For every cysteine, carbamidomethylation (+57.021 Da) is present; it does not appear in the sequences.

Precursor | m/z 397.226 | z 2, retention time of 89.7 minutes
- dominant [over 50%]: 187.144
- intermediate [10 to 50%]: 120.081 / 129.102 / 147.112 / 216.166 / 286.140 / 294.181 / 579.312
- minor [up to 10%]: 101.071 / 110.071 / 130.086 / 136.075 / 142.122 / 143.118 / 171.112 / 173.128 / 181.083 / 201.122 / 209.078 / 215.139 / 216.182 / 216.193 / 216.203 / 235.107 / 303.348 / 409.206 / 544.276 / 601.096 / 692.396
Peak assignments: {"147.112": "y1 +K", "294.181": "y2 +F", "409.206": "y3 +D", "579.312": "y5 +GL", "692.396": "y6 +I", "215.139": "b2 +TI", "129.102": "y1-H2O", "130.086": "y1-NH3", "187.144": "a2", "143.118": "int(IG-CO)", "171.112": "int(IG)", "286.140": "int(GLD)", "120.081": "Imm-F"}
Possible peptides: {"TIGLDFK": "95%"}
Modifications: none | Formula: C37H60N8O11 | Calculated monoisotopic mass: 792.4382 Da | Matched intensity: 80% | Cleavages seen: 5 of 6 | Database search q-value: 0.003 | Protein: ATPase associated with various cellular activities, AAA_3 (NAMH_0439, B9L899) | Residues the ladder does not order: G3-L4

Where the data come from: This one is from Nautilia sp. PV-1. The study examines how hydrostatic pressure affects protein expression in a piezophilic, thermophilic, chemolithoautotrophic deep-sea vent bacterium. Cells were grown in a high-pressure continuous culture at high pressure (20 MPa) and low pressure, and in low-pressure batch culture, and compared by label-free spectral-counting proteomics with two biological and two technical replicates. Cells lysed in Laemmli buffer with sonication and urea, SDS-PAGE gel bands trypsin-digested, peptides desalted on a precolumn and separated on a 75 µm nano column; label-free spectral counting on Q Exactive HF with nanoelectrospray. Sample conditions: strain: PV-1; material: cells; genome: NZ_CP026530. Enzyme: trypsin. The mass spectrometer used for acquisition was Q Exactive HF.